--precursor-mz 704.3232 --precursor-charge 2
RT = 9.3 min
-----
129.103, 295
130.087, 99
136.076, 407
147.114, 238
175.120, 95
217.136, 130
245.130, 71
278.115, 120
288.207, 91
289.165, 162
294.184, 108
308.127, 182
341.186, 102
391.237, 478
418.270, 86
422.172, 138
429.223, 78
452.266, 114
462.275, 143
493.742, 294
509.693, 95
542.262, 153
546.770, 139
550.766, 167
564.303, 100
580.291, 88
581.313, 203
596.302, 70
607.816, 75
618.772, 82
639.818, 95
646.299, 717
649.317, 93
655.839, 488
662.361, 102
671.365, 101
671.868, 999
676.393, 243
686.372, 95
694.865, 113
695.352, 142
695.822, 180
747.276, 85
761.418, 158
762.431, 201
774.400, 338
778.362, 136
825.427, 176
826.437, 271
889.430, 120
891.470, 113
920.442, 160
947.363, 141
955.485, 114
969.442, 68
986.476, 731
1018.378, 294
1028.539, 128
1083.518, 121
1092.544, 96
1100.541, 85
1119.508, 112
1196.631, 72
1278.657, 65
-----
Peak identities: 175.120 [y1+], 289.165 [y2+], 646.299 [y5+], 774.400 [y6+], 889.430 [y7+], 986.476 [y8+], 493.742 [y8++], 1100.541 [y9+], 550.766 [y9++], 308.127 [b3+], 422.172 [b4+], 1119.508 [b10+], 969.442 [y8-NH3+], 1083.518 [y9-NH3+], 542.262 [y9-NH3++], 695.822 [precursor-NH3++], 341.186 [internal PDK], 136.076 [immonium Y]
Best match: SGYNPDKPMENR (prob. 99%)
Chemical formula: C58H90N18O21S; Intensity explained: 35%; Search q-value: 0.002; Source protein: Dissimilatory-type sulfite reductase subunit beta (dsrB, A0A4P6HUH6); Observed mass: 1406.632 Da; Cleavage: one end was not made by the enzyme; Order not shown by the fragments: S1-Y3, P8-E10

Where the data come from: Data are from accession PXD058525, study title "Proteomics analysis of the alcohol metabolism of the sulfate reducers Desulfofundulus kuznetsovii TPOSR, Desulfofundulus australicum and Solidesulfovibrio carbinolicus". Experimental condition: material: cells; genotype: wild type; treatment: electron donor: ethanol; dose: 20 mM; medium: sulfate basal medium with cobalt and vitamin B12; time: mid-exponential phase. Cleaved with trypsin. Tandem mass spectra were obtained on Orbitrap Exploris 480 by means of HCD fragmentation.